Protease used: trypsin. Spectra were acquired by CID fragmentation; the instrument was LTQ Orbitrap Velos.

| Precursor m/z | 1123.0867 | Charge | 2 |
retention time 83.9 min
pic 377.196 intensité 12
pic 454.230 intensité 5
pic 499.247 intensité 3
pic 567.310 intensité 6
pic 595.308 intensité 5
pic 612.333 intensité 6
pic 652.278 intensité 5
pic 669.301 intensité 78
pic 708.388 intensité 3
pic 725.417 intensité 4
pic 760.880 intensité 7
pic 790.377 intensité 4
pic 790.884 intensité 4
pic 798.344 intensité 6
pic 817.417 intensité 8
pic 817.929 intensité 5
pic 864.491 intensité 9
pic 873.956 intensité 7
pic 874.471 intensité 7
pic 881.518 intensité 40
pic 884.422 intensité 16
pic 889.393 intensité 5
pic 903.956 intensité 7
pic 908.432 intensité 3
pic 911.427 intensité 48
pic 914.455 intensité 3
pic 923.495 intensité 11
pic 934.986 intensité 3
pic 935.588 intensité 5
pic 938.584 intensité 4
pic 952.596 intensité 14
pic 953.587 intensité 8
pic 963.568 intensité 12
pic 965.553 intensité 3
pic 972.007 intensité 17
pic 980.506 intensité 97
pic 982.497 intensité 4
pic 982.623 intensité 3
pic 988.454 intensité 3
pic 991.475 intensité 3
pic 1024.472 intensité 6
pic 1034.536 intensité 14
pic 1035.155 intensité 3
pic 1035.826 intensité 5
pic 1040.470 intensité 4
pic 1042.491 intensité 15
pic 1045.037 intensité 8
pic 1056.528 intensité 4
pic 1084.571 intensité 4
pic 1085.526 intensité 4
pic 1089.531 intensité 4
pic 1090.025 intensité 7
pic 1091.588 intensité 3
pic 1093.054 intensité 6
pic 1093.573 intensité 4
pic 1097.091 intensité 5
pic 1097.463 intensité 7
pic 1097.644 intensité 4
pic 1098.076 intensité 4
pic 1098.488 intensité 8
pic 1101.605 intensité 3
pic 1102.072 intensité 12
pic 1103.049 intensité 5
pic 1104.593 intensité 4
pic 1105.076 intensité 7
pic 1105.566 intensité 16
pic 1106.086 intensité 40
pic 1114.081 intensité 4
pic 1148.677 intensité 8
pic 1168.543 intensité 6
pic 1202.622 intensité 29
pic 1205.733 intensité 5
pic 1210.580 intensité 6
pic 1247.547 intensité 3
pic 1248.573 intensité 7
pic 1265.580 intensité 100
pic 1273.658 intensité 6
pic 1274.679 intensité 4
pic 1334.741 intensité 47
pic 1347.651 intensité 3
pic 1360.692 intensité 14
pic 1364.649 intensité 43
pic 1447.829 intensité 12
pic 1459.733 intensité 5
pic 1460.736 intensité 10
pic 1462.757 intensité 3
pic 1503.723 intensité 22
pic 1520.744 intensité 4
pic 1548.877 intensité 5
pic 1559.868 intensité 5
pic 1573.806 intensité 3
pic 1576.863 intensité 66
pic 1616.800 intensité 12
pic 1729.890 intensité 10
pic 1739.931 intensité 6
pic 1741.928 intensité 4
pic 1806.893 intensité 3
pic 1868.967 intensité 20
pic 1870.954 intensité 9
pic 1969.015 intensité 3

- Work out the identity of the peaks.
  {"y_3 +VCR": 377.196, "y_5 +YE": 669.301, "y_6 +E": 798.344, "y_7 +I": 911.427, "y_8 +E": 1040.470, "y_11 +PAG": 1265.580, "y_12 +V": 1364.649, "y_13 +R": 1520.744, "y_13^2+": 760.880, "y_14^2+ +I": 817.417, "y_15^2+ +L": 873.956, "y_16^2+ +V": 923.495, "y_17^2+ +N": 980.506, "y_18^2+ +E": 1045.037, "b_5": 499.247, "b_6 +L": 612.333, "b_7 +I": 725.417, "b_8 +R": 881.518, "b_11 +VPA": 1148.677, "b_13 +GE": 1334.741, "b_14 +I": 1447.829, "b_15 +E": 1576.863, "b_16 +Y": 1739.931, "b_17 +E": 1868.967, "b_17^2+": 934.986, "y_5-NH3": 652.278, "y_13-NH3": 1503.723, "y_14-NH3": 1616.800, "y_15-NH3": 1729.890, "y_17-NH3^2+": 972.007, "b_6-NH3": 595.308, "b_7-NH3": 708.388, "b_8-NH3": 864.491, "b_9-NH3": 963.568, "a_15": 1548.877, "p-H2O^2+": 1114.081}

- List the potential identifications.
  {"VGENVLIRVPAGEIEYEVCR": "confident, 99%"}